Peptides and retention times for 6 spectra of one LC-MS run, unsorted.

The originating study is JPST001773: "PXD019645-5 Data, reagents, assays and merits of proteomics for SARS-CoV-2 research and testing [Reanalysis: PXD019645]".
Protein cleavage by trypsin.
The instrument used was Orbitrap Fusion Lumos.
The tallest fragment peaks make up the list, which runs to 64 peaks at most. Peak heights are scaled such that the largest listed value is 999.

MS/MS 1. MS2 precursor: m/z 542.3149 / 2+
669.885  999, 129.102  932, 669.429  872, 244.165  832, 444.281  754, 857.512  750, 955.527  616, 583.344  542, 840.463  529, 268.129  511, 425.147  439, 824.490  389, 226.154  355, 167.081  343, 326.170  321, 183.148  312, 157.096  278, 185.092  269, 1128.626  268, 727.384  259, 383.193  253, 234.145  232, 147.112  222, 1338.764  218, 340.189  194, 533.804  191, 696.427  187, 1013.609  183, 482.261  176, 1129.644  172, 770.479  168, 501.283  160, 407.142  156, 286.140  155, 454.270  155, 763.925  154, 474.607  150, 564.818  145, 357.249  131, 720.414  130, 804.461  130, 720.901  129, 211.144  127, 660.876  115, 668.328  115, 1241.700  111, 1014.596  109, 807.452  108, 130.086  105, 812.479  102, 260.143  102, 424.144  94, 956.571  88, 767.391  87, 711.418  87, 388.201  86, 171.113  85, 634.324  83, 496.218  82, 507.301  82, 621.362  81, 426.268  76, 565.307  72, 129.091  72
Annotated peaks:
y(1)+ +K 147.112
y(2)+ +P 244.165
y(3)+ +L 357.249
y(5)+ +PE 583.344
y(6)+ +L 696.427
y(7)+ +Q 824.490
y(8)+ +M 955.527
b(2)+ +KM 260.143
b(3)+ +Q 388.201
b(4)+ +L 501.283
b(6)+ +PE 727.384
b(7)+ +L 840.463
y(1)-H2O+ 129.102
y(1)-NH3+ 130.086
y(2)-H2O+ 226.154
y(7)-NH3+ 807.452
precursor-NH3++ 533.804
int. LPE 340.189
Match: KMQLPELPK
Confidence: secure
tR = 8.3 min

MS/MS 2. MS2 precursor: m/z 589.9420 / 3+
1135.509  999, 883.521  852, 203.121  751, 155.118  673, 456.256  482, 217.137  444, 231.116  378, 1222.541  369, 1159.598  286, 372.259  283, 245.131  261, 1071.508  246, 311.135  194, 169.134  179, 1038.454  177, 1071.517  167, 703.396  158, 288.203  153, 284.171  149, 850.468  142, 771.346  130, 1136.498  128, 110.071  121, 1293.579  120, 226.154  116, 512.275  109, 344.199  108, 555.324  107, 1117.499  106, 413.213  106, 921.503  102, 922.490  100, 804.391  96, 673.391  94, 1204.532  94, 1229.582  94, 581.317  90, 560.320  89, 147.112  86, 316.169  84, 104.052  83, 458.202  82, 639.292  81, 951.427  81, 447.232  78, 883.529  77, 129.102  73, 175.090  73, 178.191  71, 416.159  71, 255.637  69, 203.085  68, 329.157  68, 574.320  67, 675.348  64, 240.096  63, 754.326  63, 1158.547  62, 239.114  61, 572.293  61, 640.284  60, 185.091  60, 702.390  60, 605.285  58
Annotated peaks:
y(1)+ +K 147.112
y(2)+ +H 284.171
y(3)+ +Y 447.232
y(4)+ +L 560.320
y(5)+ +D 675.348
y(6)+ +E 804.391
y(7)+ +M[Oxidation] 951.427
y(8)+ +S 1038.454
y(9)+ +P 1135.509
y(10)+ +S 1222.541
y(11)+ +A 1293.579
b(2)+ +VM 231.116
b(3)+ +L 344.199
y(1)-H2O+ 129.102
y(9)-CH4SO+ 1071.508
y(9)-H2O+ 1117.499
y(10)-CH4SO+ 1158.547
y(10)-H2O+ 1204.532
y(11)-CH4SO+ 1229.582
a(2)+ 203.121
int. LMA 316.169
imm M 104.052
imm H 110.071
Match: VMLMASPSM[Oxidation]EDLYHK
Confidence: secure
tR = 9.5 min

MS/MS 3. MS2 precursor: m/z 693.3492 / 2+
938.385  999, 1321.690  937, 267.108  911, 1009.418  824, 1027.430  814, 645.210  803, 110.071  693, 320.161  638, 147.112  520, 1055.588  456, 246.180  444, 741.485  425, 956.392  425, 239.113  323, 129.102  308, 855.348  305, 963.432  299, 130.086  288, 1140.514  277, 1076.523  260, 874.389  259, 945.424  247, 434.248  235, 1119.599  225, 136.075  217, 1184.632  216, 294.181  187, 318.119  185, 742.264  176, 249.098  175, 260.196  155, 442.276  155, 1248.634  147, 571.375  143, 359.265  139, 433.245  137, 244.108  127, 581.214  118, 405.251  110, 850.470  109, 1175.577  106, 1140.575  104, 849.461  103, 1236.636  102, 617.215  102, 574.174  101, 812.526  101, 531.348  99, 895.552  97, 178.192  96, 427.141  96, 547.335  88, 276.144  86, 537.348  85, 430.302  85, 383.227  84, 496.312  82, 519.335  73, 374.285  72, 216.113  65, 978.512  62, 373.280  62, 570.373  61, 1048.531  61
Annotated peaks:
y(1)+ +K 147.112
y(2)+ +V 246.180
y(3)+ +L 359.265
y(4)+ +A 430.302
y(5)+ +T 531.348
y(7)+ +PL 741.485
y(8)+ +A 812.526
y(11)+ +EC[Carbamidomethyl]M[Oxidation] 1248.634
b(2)+ +HE 267.108
b(3)+ +C[Carbamidomethyl] 427.141
b(4)+ +M[Oxidation] 574.174
b(5)+ +A 645.210
b(6)+ +P 742.264
b(7)+ +L 855.348
b(8)+ +T 956.392
b(9)+ +A 1027.430
b(10)+ +L 1140.514
y(1)-H2O+ 129.102
y(1)-NH3+ 130.086
y(10)-CH4SO+ 1055.588
y(11)-CH4SO+ 1184.632
b(2)-H2O+ 249.098
b(5)-CH4SO+ 581.214
b(8)-H2O+ 938.385
b(9)-CH4SO+ 963.432
b(9)-H2O+ 1009.418
b(10)-CH4SO+ 1076.523
a(2)+ 239.113
a(5)+ 617.215
int. APLT 383.227
int. PLTAL 496.312
imm H 110.071
Match: HEC[Carbamidomethyl]M[Oxidation]APLTALVK
Confidence: secure
tR = 8.0 min

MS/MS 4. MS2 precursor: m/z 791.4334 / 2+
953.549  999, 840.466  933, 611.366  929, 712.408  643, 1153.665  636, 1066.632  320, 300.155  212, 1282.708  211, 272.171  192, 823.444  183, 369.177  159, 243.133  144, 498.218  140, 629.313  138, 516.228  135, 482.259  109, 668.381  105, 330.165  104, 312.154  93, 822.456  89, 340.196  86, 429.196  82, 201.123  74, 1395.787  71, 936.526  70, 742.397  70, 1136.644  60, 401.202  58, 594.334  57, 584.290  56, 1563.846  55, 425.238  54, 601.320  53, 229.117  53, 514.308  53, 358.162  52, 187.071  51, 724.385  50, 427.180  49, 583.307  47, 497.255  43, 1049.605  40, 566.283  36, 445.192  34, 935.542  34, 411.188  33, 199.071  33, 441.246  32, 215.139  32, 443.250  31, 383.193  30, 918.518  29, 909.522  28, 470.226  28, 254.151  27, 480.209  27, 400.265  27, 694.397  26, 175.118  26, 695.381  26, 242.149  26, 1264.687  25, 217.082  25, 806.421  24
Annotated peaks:
y(1)+ +R 175.118
y(2)+ +P 272.171
y(3)+ +K 400.265
y(5)+ +GG 514.308
y(6)+ +P 611.366
y(7)+ +T 712.408
y(8)+ +Q 840.466
y(9)+ +L 953.549
y(10)+ +L 1066.632
y(11)+ +S 1153.665
y(12)+ +E 1282.708
y(13)+ +L 1395.787
b(2)+ +AD 187.071
b(3)+ +L 300.155
b(4)+ +E 429.196
b(5)+ +S 516.228
b(6)+ +L 629.313
b(7)+ +L 742.397
y(6)-NH3+ 594.334
y(7)-H2O+ 694.397
y(7)-NH3+ 695.381
y(8)-H2O+ 822.456
y(8)-NH3+ 823.444
y(9)-H2O+ 935.542
y(9)-NH3+ 936.526
y(10)-NH3+ 1049.605
y(11)-NH3+ 1136.644
y(12)-H2O+ 1264.687
b(4)-H2O+ 411.188
b(5)-H2O+ 498.218
b(7)-H2O+ 724.385
a(4)+ 401.202
a(6)+ 601.320
int. ES-H2O 199.071
int. SL 201.123
int. LE-CO 215.139
int. ES 217.082
int. DL 229.117
int. LQ 242.149
int. LE 243.133
int. LES-H2O 312.154
int. LES 330.165
int. PGGK 340.196
int. DLE 358.162
int. LESL 443.250
int. DLES 445.192
Match: ADLESLLQTPGGKPR
Confidence: secure
tR = 10.4 min

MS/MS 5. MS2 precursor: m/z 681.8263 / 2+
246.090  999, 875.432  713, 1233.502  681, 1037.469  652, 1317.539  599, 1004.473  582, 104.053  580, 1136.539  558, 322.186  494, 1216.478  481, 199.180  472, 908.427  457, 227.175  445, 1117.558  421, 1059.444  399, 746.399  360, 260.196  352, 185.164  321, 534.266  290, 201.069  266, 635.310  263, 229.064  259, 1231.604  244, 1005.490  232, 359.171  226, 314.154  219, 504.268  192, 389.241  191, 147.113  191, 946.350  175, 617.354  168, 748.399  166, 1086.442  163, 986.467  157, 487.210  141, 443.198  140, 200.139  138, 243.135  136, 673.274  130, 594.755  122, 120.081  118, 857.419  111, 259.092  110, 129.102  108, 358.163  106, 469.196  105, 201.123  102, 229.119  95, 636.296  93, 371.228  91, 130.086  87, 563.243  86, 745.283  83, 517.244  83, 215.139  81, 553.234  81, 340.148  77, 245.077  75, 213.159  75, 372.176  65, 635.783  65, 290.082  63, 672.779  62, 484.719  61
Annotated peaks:
y(1)+ +K 147.113
y(2)+ +L 260.196
y(3)+ +E 389.241
y(4)+ +D 504.268
y(5)+ +L 617.354
y(6)+ +E 746.399
y(7)+ +E 875.432
y(8)+ +E 1004.473
y(9)+ +L 1117.558
y(10)+ +N 1231.604
b(2)+ +MN 246.090
b(3)+ +L 359.171
y(1)-H2O+ 129.102
y(1)-NH3+ 130.086
y(3)-H2O+ 371.228
y(7)-H2O+ 857.419
y(8)-H2O+ 986.467
b(2)-NH3+ 229.064
b(9)-NH3+ 1086.442
int. ELD-H2O 340.148
int. ELD 358.163
int. LEE 372.176
imm M 104.053
Match: MNLEEELDELK
Confidence: secure
tR = 13.2 min

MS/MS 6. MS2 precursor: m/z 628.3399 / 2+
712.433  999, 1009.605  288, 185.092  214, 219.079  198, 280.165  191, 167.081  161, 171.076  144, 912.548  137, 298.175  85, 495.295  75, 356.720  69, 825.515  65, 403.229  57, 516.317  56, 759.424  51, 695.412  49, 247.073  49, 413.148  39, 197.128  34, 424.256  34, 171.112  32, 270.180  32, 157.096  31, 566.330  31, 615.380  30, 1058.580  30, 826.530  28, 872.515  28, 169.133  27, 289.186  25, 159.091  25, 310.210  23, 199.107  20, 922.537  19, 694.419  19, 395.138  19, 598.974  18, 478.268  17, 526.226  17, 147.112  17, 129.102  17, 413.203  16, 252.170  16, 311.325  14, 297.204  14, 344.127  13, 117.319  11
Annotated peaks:
y(1)+ +K 147.112
y(3)+ +AA 289.186
y(4)+ +N 403.229
y(5)+ +L 516.317
y(6)+ +V 615.380
y(7)+ +P 712.433
y(7)++ 356.720
y(8)+ +I 825.515
y(9)+ +S 912.548
y(10)+ +P 1009.605
b(2)+ +DM 247.073
b(3)+ +P 344.127
y(1)-H2O+ 129.102
y(7)-NH3+ 695.412
b(4)-H2O+ 413.148
a(2)+ 219.079
int. PS-CO 157.096
int. PS-H2O 167.081
int. PV-CO 169.133
int. PS 185.092
int. PV 197.128
int. PSI-H2O 280.165
int. PSI 298.175
int. IPV 310.210
int. PVLN 424.256
int. PVLNA 495.295
int. PVLNAA 566.330
Match: DMPSIPVLNAAK
Confidence: secure
tR = 13.4 min